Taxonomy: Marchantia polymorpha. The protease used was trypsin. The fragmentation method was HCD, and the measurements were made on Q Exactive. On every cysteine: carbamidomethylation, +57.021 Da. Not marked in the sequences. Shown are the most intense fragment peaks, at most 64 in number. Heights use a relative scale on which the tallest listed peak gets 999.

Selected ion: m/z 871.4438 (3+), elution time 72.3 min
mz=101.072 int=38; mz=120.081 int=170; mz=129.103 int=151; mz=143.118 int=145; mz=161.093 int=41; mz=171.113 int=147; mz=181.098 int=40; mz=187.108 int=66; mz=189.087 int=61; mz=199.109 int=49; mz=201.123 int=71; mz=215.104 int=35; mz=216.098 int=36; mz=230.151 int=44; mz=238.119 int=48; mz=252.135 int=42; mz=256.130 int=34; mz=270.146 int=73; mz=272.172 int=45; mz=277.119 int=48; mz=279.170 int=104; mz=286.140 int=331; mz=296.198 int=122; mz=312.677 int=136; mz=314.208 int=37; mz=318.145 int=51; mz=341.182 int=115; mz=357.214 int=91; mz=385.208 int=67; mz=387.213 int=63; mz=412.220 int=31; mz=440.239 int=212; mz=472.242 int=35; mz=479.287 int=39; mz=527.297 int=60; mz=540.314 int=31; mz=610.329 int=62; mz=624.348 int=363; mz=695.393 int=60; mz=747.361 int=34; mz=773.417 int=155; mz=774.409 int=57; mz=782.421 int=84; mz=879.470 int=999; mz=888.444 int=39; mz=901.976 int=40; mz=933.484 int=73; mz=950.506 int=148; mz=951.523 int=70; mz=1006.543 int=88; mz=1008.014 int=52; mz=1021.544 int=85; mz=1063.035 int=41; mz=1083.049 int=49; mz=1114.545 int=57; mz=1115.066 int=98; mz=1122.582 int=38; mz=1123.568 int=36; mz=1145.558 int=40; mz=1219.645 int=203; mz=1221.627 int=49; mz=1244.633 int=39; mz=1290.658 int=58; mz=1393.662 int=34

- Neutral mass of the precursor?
  Using (m/z − 1.00728) × 3, the mass is 2611.310 Da.

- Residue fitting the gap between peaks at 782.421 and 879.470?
  Observed difference: 97.049. Matching residue: proline (P). Residue mass: 97.053.

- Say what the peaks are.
  879.470: y9
624.348: y6
286.140: b3
440.239: y9++
1219.645: y13
120.081: immonium F
950.506: y10
171.113: b2
143.118: a2
312.677: y6++
341.182: int(APTA)
357.214: a4
1021.544: y11
782.421: y8
933.484: y20++
270.146: int(APT)
385.208: b4
187.108: int(VS)
610.329: y13++
527.297: y5
695.393: y7
199.109: int(PT)
1083.049: b23-H2O++
238.119: int(APS-H2O)
272.172: y2
230.151: int(TK)
252.135: int(APT-H2O)
181.098: int(PT-H2O)
1122.582: y12
101.072: immonium Q
216.098: int(SQ)
215.104: int(DV)
472.242: b5
747.361: b7
256.130: int(APS)

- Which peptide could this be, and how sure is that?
    GIDVSQFGM[Oxidation]AATKAPTAAPSAPPSAPR [almost certain]